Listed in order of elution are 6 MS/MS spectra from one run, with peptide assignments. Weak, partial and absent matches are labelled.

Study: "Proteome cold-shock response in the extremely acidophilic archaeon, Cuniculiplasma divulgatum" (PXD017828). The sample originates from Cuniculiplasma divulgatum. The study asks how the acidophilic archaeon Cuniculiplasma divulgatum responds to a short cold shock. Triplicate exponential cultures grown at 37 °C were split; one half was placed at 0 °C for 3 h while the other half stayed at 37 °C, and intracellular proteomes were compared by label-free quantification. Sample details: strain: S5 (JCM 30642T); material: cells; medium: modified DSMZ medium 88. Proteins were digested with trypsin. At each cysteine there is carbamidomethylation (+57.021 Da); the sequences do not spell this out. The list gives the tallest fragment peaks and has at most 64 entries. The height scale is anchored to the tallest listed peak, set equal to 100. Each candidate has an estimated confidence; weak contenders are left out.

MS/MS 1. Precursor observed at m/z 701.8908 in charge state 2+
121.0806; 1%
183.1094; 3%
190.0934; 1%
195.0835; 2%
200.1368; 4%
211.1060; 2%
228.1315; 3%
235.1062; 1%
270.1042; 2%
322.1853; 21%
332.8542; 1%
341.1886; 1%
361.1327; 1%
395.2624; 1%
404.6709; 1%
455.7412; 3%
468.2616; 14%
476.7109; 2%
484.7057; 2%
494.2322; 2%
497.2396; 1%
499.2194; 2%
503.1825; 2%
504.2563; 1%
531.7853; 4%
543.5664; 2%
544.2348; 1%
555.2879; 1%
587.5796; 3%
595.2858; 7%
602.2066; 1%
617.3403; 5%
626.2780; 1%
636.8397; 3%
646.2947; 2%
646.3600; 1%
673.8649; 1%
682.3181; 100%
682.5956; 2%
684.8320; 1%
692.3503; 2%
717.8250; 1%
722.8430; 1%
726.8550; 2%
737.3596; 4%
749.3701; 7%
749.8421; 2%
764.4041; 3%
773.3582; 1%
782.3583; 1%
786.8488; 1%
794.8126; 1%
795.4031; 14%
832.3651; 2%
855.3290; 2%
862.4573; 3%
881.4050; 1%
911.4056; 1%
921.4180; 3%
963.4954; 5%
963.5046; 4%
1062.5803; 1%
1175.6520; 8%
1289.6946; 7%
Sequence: INLVTIGHVDHGK
Probability: 99%
Calculated monoisotopic mass: 1401.7728 Da | Share of listed intensity explained: 17% | Taxon: Cuniculiplasma divulgatum | Measured neutral mass: 1401.767 Da | Specificity: one end was not made by the enzyme
Annotation:
121.0806; 1% (?)
183.1094; 3% (?)
190.0934; 1% (?)
195.0835; 2% (?)
200.1368; 4% (a2)
211.1060; 2% (b2-NH3)
228.1315; 3% (b2)
235.1062; 1% (?)
270.1042; 2% (?)
322.1853; 21% (?)
332.8542; 1% (?)
341.1886; 1% (y3)
361.1327; 1% (?)
395.2624; 1% (?)
404.6709; 1% (?)
455.7412; 3% (?)
468.2616; 14% (?)
476.7109; 2% (?)
484.7057; 2% (?)
494.2322; 2% (?)
497.2396; 1% (?)
499.2194; 2% (?)
503.1825; 2% (?)
504.2563; 1% (?)
531.7853; 4% (y10++)
543.5664; 2% (?)
544.2348; 1% (?)
555.2879; 1% (y5)
587.5796; 3% (?)
595.2858; 7% (?)
602.2066; 1% (?)
617.3403; 5% (?)
626.2780; 1% (?)
636.8397; 3% (y12-NH3++)
646.2947; 2% (?)
646.3600; 1% (?)
673.8649; 1% (?)
682.3181; 100% (?)
682.5956; 2% (?)
684.8320; 1% (?)
692.3503; 2% (y6)
717.8250; 1% (?)
722.8430; 1% (?)
726.8550; 2% (?)
737.3596; 4% (?)
749.3701; 7% (y7)
749.8421; 2% (?)
764.4041; 3% (?)
773.3582; 1% (?)
782.3583; 1% (?)
786.8488; 1% (?)
794.8126; 1% (?)
795.4031; 14% (?)
832.3651; 2% (?)
855.3290; 2% (?)
862.4573; 3% (y8)
881.4050; 1% (?)
911.4056; 1% (?)
921.4180; 3% (?)
963.4954; 5% (?)
963.5046; 4% (y9)
1062.5803; 1% (b10)
1175.6520; 8% (y11)
1289.6946; 7% (y12)

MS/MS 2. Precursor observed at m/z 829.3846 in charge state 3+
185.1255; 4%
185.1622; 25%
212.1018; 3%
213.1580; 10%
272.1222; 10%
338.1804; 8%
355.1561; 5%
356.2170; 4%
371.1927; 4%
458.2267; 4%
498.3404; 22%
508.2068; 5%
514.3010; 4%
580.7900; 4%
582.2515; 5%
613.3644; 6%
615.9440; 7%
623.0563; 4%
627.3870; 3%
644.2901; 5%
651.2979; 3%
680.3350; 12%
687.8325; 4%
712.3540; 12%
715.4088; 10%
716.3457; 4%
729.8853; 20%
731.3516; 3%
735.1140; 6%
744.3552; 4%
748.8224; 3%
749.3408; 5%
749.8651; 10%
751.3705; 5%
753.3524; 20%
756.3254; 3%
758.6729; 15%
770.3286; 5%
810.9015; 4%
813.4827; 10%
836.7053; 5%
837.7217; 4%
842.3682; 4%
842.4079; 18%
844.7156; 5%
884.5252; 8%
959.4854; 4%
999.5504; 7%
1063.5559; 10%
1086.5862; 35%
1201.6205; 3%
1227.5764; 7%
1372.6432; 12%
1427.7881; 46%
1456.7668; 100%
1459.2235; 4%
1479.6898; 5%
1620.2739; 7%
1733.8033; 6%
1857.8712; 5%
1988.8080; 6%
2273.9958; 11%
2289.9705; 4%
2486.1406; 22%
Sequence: unassigned
Measured neutral mass: 2485.132 Da

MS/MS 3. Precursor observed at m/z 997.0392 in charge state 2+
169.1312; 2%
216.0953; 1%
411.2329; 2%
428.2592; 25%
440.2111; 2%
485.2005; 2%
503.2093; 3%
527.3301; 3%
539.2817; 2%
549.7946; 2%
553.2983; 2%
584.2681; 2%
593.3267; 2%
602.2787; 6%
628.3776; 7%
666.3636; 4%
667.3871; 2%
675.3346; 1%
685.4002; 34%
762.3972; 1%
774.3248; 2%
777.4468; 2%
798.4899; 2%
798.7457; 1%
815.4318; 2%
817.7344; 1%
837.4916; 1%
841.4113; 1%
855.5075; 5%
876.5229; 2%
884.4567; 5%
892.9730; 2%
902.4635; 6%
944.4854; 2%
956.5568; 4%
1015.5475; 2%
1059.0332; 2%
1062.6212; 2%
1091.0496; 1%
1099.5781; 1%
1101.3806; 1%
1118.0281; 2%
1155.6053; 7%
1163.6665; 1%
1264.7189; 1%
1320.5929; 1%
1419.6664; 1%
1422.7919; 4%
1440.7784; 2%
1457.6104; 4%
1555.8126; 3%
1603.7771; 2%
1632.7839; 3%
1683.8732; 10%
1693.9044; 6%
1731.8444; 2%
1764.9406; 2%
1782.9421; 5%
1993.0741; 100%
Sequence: none found
Measured neutral mass: 1992.064 Da

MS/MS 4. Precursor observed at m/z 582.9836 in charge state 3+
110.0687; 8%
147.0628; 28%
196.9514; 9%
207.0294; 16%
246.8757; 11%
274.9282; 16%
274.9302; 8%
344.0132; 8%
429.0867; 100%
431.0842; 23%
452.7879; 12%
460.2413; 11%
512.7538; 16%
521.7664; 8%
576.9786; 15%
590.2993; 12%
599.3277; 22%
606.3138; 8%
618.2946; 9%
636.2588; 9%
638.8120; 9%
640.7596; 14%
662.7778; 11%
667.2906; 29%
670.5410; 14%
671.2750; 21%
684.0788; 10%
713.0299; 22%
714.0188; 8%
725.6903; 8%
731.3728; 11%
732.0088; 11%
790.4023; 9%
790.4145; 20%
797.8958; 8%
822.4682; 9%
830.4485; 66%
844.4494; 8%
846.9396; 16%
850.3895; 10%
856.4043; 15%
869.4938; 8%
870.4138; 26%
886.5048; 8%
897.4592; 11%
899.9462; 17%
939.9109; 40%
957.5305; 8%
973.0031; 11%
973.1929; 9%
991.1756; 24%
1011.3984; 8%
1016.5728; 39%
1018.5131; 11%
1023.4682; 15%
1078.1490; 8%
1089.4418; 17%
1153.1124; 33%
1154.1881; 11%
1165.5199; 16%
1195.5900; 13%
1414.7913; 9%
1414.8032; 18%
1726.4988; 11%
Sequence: GFQN[+0.9840]GIILLGTGESAIR
Probability: 25%
Measured neutral mass: 1745.929 Da
Annotation:
110.0687; 8% (?)
147.0628; 28% (?)
196.9514; 9% (?)
207.0294; 16% (?)
246.8757; 11% (?)
274.9282; 16% (?)
274.9302; 8% (?)
344.0132; 8% (?)
429.0867; 100% (?)
431.0842; 23% (?)
452.7879; 12% (?)
460.2413; 11% (?)
512.7538; 16% (?)
521.7664; 8% (?)
576.9786; 15% (prec-H2O+++)
590.2993; 12% (?)
599.3277; 22% (?)
606.3138; 8% (?)
618.2946; 9% (b6)
636.2588; 9% (?)
638.8120; 9% (?)
640.7596; 14% (?)
662.7778; 11% (?)
667.2906; 29% (?)
670.5410; 14% (?)
671.2750; 21% (?)
684.0788; 10% (?)
713.0299; 22% (?)
714.0188; 8% (?)
725.6903; 8% (?)
731.3728; 11% (b7)
732.0088; 11% (?)
790.4023; 9% (y8)
790.4145; 20% (?)
797.8958; 8% (?)
822.4682; 9% (?)
830.4485; 66% (?)
844.4494; 8% (b8)
846.9396; 16% (?)
850.3895; 10% (?)
856.4043; 15% (?)
869.4938; 8% (?)
870.4138; 26% (?)
886.5048; 8% (?)
897.4592; 11% (?)
899.9462; 17% (?)
939.9109; 40% (?)
957.5305; 8% (b9)
973.0031; 11% (?)
973.1929; 9% (?)
991.1756; 24% (?)
1011.3984; 8% (?)
1016.5728; 39% (y10)
1018.5131; 11% (?)
1023.4682; 15% (?)
1078.1490; 8% (?)
1089.4418; 17% (?)
1153.1124; 33% (?)
1154.1881; 11% (?)
1165.5199; 16% (?)
1195.5900; 13% (?)
1414.7913; 9% (y14)
1414.8032; 18% (?)
1726.4988; 11% (?)

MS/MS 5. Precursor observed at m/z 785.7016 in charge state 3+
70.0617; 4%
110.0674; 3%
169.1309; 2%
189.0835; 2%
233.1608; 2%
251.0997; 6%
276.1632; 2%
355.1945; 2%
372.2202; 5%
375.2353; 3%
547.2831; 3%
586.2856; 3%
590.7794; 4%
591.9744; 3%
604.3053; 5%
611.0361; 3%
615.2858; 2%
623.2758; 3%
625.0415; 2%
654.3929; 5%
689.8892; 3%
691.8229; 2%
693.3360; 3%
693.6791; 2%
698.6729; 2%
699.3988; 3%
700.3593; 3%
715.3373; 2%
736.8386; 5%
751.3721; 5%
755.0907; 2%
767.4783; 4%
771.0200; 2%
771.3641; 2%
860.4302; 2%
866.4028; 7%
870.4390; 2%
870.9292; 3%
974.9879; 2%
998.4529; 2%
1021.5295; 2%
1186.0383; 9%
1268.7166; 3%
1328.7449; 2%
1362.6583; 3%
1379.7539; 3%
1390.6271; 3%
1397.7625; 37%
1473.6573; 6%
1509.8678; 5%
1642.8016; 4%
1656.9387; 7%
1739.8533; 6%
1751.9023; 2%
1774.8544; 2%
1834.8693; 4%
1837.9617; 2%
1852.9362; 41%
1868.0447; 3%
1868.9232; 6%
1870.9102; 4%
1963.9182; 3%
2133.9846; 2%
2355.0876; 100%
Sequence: DYLINLIDTPGHVDFGGDVTR with a calcium ion in place of two protons (+37.947 Da) (unlocalised)
Probability: 40%
Measured neutral mass: 2354.083 Da
Annotation:
70.0617; 4% (?)
110.0674; 3% (?)
169.1309; 2% (?)
189.0835; 2% (?)
233.1608; 2% (?)
251.0997; 6% (?)
276.1632; 2% (y2)
355.1945; 2% (?)
372.2202; 5% (?)
375.2353; 3% (y3)
547.2831; 3% (y5)
586.2856; 3% (y6-H2O)
590.7794; 4% (?)
591.9744; 3% (?)
604.3053; 5% (y6)
611.0361; 3% (?)
615.2858; 2% (?)
623.2758; 3% (?)
625.0415; 2% (?)
654.3929; 5% (?)
689.8892; 3% (?)
691.8229; 2% (?)
693.3360; 3% (?)
693.6791; 2% (?)
698.6729; 2% (?)
699.3988; 3% (?)
700.3593; 3% (?)
715.3373; 2% (?)
736.8386; 5% (y14++)
751.3721; 5% (y7)
755.0907; 2% (?)
767.4783; 4% (?)
771.0200; 2% (?)
771.3641; 2% (?)
860.4302; 2% (?)
866.4028; 7% (y8)
870.4390; 2% (?)
870.9292; 3% (?)
974.9879; 2% (?)
998.4529; 2% (b8)
1021.5295; 2% (?)
1186.0383; 9% (?)
1268.7166; 3% (?)
1328.7449; 2% (?)
1362.6583; 3% (?)
1379.7539; 3% (?)
1390.6271; 3% (b12)
1397.7625; 37% (?)
1473.6573; 6% (?)
1509.8678; 5% (?)
1642.8016; 4% (?)
1656.9387; 7% (?)
1739.8533; 6% (?)
1751.9023; 2% (?)
1774.8544; 2% (?)
1834.8693; 4% (?)
1837.9617; 2% (?)
1852.9362; 41% (?)
1868.0447; 3% (?)
1868.9232; 6% (?)
1870.9102; 4% (?)
1963.9182; 3% (?)
2133.9846; 2% (?)
2355.0876; 100% (prec)

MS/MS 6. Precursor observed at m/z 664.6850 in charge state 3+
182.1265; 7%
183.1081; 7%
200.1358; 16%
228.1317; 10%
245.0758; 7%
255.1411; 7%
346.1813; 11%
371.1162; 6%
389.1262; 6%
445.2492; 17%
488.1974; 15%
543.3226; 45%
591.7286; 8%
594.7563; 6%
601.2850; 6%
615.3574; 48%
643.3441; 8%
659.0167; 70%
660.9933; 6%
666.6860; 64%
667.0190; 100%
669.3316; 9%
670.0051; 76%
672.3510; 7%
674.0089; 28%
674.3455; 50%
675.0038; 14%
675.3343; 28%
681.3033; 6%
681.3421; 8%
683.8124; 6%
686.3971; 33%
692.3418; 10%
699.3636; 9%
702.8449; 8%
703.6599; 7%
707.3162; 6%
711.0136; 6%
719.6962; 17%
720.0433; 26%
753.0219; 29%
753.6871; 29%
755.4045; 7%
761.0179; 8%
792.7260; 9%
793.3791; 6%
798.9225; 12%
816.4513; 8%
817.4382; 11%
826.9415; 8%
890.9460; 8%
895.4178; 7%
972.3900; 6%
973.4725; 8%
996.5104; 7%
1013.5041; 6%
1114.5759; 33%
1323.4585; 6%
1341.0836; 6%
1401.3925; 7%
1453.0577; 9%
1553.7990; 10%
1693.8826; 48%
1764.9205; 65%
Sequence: no confident match
Measured neutral mass: 1991.033 Da